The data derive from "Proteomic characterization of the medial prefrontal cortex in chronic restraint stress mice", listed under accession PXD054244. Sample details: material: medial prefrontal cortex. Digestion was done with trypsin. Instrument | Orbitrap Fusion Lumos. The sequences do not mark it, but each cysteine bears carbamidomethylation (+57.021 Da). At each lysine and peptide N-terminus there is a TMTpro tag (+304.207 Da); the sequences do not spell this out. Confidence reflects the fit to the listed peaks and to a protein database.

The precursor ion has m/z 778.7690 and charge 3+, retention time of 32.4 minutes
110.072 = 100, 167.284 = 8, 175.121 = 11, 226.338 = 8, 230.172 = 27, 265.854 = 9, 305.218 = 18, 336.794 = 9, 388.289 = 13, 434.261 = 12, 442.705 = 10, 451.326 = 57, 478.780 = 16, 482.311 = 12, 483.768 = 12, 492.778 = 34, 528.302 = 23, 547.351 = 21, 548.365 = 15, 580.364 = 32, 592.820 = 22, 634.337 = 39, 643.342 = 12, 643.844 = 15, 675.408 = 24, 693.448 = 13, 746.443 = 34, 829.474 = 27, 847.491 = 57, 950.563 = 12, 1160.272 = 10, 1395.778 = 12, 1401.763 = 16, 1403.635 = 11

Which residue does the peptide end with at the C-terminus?
The residue is lysine (K).

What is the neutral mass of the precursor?
Neutral mass = 3 × (m/z − 1.00728) = 2333.285 Da.

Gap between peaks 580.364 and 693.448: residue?
That is a gap of 113.084, so it matches leucine or isoleucine (L/I) (residue mass 113.084).

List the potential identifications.
ELQATHAETVQELEK
Conf.: near certain, 99%
Lower-ranked matches: none found

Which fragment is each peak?
110.072 is imm. H; 305.218 is cleaved tag; 434.261 is b1; 451.326 is y1; 483.768 is b6-H2O(2+); 492.778 is b6(2+); 528.302 is b7(2+); 547.351 is b2; 580.364 is y2; 592.820 is b8(2+); 634.337 is b9-H2O(2+); 643.342 is b9(2+); 643.844 is b9(2+)+i; 675.408 is b3; 693.448 is y3; 746.443 is b4; 829.474 is b5-H2O; 847.491 is b5; 950.563 is y5

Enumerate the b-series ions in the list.
b1, b2, b3, b4, b5, b6, b7, b8 and b9.